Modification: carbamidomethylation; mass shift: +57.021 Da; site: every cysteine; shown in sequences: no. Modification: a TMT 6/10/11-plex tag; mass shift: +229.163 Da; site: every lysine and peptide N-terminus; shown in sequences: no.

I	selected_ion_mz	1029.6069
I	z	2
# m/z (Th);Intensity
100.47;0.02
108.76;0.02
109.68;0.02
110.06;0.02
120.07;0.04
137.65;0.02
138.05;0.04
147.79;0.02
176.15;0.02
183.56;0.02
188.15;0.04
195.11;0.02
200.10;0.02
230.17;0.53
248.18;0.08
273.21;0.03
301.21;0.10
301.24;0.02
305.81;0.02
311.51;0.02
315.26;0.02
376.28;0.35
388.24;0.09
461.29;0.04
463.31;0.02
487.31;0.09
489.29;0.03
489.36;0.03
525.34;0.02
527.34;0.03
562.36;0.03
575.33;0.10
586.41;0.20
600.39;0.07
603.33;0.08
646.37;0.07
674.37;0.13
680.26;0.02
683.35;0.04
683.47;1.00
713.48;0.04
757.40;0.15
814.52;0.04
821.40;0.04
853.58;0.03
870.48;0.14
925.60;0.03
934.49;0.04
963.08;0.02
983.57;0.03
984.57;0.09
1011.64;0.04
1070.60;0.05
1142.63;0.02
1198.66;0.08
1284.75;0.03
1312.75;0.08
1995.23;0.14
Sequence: ASTNAM[+15.9949]LISAGLPPLK (high, 99%)
PTMs: oxidation on M6
Theoretical neutral mass: 2057.1960 Da
Error: +1.6 ppm
Explained intensity: 72%
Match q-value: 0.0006
Precursor neutral mass: 2057.199 Da
Fragment assignments:
376.28 y1+
489.36 y2+
586.41 y3+
683.47 y4+
853.58 y6+
1011.64 y8+
301.21 b1+
388.24 b2+
489.29 b3+
603.33 b4+
674.37 b5+
821.40 b6+
934.49 b7+
757.40 b6-CH4SO+
870.48 b7-CH4SO+
983.57 b8-CH4SO+
1070.60 b9-CH4SO+
1198.66 b11-CH4SO+
273.21 a1+
461.29 a3+
575.33 a4+
646.37 a5+
230.17 intact tag

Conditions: Source species: Homo sapiens. Experimental condition: material: secretome (cell culture supernatant). The digest was prepared with trypsin. Source instrument: Q Exactive.